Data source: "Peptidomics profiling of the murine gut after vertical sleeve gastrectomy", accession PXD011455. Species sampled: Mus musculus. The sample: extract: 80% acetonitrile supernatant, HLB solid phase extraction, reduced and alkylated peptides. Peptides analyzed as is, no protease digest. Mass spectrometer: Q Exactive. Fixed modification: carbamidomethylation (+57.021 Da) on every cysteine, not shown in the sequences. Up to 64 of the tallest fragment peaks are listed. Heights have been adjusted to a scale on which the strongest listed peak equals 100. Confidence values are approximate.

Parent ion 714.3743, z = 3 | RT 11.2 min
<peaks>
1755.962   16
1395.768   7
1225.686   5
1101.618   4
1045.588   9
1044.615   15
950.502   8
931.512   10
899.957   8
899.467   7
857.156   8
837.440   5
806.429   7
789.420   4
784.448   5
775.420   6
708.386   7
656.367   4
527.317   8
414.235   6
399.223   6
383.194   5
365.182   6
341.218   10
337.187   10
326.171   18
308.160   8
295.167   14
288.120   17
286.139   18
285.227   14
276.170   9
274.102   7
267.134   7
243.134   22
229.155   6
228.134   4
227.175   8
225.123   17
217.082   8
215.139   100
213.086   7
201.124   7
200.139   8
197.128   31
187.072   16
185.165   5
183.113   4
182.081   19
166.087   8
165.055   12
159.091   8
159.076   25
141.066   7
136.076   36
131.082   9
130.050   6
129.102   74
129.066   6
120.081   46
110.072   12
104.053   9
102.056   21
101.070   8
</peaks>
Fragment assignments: 182.081 (y1 +Y), 295.167 (y2 +L), 708.386 (y6), 837.440 (y7 +E), 950.502 (y8 +I), 1225.686 (y10 +FK), 1395.768 (y12 +GI), 806.429 (y14^2 +TD), 899.467 (y16^2 +GE), 243.134 (b2 +EL), 225.123 (b2-18), 326.171 (b3-18), 383.194 (b4-18), 102.056 (a1), 215.139 (a2), 131.082 (int. TG-28), 141.066 (int. TG-18), 159.076 (int. TG), 187.072 (int. GE), 217.082 (int. TD), 227.175 (int. LL), 274.102 (int. TDG), 276.170 (int. FK), 286.139 (int. DGI), 288.120 (int. TGE), 399.223 (int. DGLL), 414.235 (int. KDGL), 120.081 (immonium F), 136.076 (immonium Y)
Candidate sequences:
- ELTGETDGIFKIEKDGLLY: almost certain
Theoretical neutral mass: 2140.0940 Da
Bonds covered: 10 of 18
Source protein: Cadherin-17 (Cdh17, Q9R100)
Protein's organism: Mus musculus
Stretches of unproven order: E1-L2, G4-E5, T6-D7, G8-I9, F10-K11, K14-L17